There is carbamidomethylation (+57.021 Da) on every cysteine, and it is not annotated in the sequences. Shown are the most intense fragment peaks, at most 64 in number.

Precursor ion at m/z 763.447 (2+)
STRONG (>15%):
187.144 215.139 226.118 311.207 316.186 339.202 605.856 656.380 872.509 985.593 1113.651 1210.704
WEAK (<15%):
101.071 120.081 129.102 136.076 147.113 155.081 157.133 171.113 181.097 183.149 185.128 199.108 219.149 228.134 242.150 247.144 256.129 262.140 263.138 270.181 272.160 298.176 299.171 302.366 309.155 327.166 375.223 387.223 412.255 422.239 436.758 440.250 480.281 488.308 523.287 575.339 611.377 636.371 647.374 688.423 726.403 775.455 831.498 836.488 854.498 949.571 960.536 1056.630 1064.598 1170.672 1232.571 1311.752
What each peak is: 147.113 -> y1 +K; 262.140 -> y2 +D; 375.223 -> y3 +L; 488.308 -> y4 +L; 575.339 -> y5 +S; 688.423 -> y6 +L; 775.455 -> y7 +S; 872.509 -> y8 +P; 436.758 -> y8++; 985.593 -> y9 +L; 1056.630 -> y10 +A; 1113.651 -> y11 +G; 1210.704 -> y12 +P; 605.856 -> y12++; 1311.752 -> y13 +T; 656.380 -> y13++; 215.139 -> b2 +TI; 316.186 -> b3 +T; 129.102 -> y1-H2O; 854.498 -> y8-H2O; 647.374 -> y13-H2O++; 298.176 -> b3-H2O; 523.287 -> b6-H2O; 636.371 -> b7-H2O; 187.144 -> a2; 155.081 -> int PG; 157.133 -> int AL-CO; 171.113 -> int TP-CO; 181.097 -> int TP-H2O; 185.128 -> int AL; 199.108 -> int TP; 226.118 -> int PGA; 242.150 -> int GAL; 256.129 -> int TPG; 327.166 -> int TPGA; 339.202 -> int PGAL; 611.377 -> int PSLSLL
Match: TITPGALPSLSLLDK
Reliability: firm
Explained intensity: 82% | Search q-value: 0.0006 | Protein's organism: Legionella pneumophila

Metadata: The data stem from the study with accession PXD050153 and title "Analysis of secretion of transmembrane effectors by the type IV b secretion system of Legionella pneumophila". The biological source of the sample is Legionella pneumophila. Digestion protease: trypsin. Fragment spectra were generated by HCD and measured on Q Exactive.